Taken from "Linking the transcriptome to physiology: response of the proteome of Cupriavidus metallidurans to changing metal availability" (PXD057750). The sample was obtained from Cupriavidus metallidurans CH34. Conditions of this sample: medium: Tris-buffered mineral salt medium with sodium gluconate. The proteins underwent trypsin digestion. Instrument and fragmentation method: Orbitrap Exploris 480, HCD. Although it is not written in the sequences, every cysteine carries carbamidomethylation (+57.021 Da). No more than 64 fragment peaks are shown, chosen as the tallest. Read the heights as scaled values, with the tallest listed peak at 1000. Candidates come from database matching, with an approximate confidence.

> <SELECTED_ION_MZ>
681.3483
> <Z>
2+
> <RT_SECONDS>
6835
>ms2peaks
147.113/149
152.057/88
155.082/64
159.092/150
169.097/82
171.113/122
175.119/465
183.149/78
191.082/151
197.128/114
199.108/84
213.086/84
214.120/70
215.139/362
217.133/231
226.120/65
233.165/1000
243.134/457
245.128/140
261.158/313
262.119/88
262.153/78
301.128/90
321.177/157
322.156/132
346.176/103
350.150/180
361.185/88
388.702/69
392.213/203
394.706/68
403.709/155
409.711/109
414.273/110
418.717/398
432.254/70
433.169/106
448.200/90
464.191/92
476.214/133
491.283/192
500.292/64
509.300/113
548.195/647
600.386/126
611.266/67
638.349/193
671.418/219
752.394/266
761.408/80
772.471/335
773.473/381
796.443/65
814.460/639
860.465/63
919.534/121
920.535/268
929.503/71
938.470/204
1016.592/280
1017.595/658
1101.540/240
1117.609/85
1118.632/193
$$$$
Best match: FIYWNFVASSK (prob. 99%)
Molecular formula: C68H92N14O16
Precursor error: +0.3 ppm
Matched intensity: 27%
Cleavages seen: 8 of 10
Source protein: Pirin family protein (Rmet_0273, Q1LRR7)
Residues: 249-259
Neutral mass: 1360.682 Da
Fragment annotation: 147.113 -> y1; 321.177 -> y3; 392.213 -> y4; 491.283 -> y5; 638.349 -> y6; 752.394 -> y7; 938.470 -> y8; 1101.540 -> y9; 261.158 -> b2; 233.165 -> a2; 361.185 -> NFV internal; 448.200 -> WNF internal; 464.191 -> YWN internal; 159.092 -> immonium W
Probably co-isolated: IETPFTAAQLLR (2+, m/z 680.39): 175.119 -> y1; 243.134 -> b2; 600.386 -> y5; 671.418 -> y6; 772.471 -> y7; 919.534 -> y8; 1016.592 -> y9